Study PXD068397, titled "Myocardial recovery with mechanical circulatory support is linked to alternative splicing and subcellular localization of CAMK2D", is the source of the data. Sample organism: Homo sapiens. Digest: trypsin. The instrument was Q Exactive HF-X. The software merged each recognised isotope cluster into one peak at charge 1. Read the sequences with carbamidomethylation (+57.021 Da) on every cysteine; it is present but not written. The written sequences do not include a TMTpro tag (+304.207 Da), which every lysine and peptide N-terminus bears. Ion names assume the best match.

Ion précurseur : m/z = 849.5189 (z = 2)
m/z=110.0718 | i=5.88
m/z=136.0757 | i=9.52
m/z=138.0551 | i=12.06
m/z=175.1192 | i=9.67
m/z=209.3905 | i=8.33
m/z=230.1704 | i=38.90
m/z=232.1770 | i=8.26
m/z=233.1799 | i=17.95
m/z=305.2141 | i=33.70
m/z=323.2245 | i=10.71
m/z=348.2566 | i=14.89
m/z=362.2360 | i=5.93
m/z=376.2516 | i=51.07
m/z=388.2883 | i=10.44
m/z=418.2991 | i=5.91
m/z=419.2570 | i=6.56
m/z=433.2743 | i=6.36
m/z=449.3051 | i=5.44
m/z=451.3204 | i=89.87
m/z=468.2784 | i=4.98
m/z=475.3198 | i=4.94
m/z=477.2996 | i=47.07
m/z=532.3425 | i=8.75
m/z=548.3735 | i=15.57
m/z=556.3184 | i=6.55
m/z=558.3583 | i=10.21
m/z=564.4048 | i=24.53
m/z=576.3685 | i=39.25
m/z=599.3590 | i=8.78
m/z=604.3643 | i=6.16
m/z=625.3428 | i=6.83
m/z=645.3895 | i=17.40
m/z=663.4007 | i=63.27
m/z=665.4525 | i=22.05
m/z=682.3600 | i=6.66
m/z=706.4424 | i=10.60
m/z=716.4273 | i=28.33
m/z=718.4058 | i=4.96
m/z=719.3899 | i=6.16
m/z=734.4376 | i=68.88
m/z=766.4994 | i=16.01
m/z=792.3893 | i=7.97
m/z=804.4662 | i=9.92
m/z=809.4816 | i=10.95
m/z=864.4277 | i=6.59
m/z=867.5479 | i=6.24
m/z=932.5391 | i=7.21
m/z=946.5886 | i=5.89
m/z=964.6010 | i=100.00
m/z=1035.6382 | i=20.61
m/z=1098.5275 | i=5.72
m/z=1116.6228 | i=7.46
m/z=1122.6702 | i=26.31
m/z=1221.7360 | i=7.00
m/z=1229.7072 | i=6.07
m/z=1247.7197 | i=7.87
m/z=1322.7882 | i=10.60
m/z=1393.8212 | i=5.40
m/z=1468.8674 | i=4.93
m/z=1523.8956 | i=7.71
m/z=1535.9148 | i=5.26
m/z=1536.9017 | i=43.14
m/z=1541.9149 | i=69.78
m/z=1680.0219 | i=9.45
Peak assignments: 451.3204 -> y_1 +K; 564.4048 -> y_2 +L; 665.4525 -> y_3 +T; 766.4994 -> y_4 +T; 867.5479 -> y_5 +T; 964.6010 -> y_6 +P; 1035.6382 -> y_7 +A; 1122.6702 -> y_8 +S; 1221.7360 -> y_9 +V; 1322.7882 -> y_10 +T; 376.2516 -> b_1 +A; 477.2996 -> b_2 +T; 576.3685 -> b_3 +V; 663.4007 -> b_4 +S; 734.4376 -> b_5 +A; 932.5391 -> b_7 +PT; 1247.7197 -> b_10 +TTL; 946.5886 -> y_6-18; 558.3583 -> b_3-18; 645.3895 -> b_4-18; 716.4273 -> b_5-18; 1116.6228 -> b_9-18; 1229.7072 -> b_10-18; 348.2566 -> a_1; 449.3051 -> a_2; 548.3735 -> a_3; 706.4424 -> a_5; 305.2141 -> cleaved tag
Best hit: ATVSAPTTTLK (99%)
Modified residues: only the fixed ones
Calculated monoisotopic mass: 1697.0220 Da
Precursor error: +0.7 ppm
Taxon: Homo sapiens
Residues whose order the peaks leave open: none